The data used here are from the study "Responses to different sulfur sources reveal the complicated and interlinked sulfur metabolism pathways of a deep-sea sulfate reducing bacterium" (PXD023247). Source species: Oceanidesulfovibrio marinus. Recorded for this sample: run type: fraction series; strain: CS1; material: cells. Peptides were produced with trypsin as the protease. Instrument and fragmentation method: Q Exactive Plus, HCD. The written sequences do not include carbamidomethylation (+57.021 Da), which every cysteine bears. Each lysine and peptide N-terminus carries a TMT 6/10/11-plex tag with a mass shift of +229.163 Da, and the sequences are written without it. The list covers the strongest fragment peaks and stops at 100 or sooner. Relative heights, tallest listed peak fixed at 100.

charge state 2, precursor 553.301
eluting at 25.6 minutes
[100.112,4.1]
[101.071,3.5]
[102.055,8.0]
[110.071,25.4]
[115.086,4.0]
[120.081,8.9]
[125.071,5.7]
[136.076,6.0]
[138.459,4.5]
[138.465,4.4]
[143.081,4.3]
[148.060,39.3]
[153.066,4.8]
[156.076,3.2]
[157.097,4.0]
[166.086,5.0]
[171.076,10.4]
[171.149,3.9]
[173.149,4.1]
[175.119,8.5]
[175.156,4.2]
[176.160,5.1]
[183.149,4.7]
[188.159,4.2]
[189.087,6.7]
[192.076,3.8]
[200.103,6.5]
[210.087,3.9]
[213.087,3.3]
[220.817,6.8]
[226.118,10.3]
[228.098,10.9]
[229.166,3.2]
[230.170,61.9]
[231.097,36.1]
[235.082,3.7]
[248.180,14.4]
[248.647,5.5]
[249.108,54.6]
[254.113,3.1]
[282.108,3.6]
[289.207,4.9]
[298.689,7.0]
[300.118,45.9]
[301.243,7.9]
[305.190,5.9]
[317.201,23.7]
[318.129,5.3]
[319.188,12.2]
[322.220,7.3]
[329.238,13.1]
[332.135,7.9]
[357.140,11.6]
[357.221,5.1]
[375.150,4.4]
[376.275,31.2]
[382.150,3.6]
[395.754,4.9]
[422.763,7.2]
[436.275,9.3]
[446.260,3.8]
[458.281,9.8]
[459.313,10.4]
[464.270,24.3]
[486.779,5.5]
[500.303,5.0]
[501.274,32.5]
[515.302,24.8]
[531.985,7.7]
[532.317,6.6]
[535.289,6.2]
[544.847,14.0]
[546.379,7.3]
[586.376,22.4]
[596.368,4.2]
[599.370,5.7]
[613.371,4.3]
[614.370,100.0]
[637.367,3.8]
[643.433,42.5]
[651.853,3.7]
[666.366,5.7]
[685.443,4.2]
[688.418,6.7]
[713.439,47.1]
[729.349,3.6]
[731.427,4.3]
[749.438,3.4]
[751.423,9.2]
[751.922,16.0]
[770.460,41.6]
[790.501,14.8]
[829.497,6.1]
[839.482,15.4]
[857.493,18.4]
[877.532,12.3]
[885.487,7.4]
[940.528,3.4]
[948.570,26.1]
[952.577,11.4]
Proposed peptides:
- VEGVVGSTE (99%)
Formula: C44[13C]4H81N10[15N]O18
Theoretical neutral mass: 1104.5866 Da
Matched intensity: 42%
Cleavages seen: 8 of 8
Taxon: Oceanidesulfovibrio marinus
Observed mass: 1104.587 Da
Specificity: one end was not made by the enzyme
Peak assignments: E immonium = 102.06; y1 = 148.06; intact tag = 230.17; y2-H2O = 231.10; y2 = 249.11; a1 = 301.24; y3-H2O = 318.13; b1 = 329.24; y4-H2O = 375.15; b2 = 458.28; b3 = 515.30; a4 = 586.38; b4 = 614.37; a5 = 685.44; b5 = 713.44; b6 = 770.46; a7 = 829.50; b7-H2O = 839.48; b7 = 857.49; b8-H2O = 940.53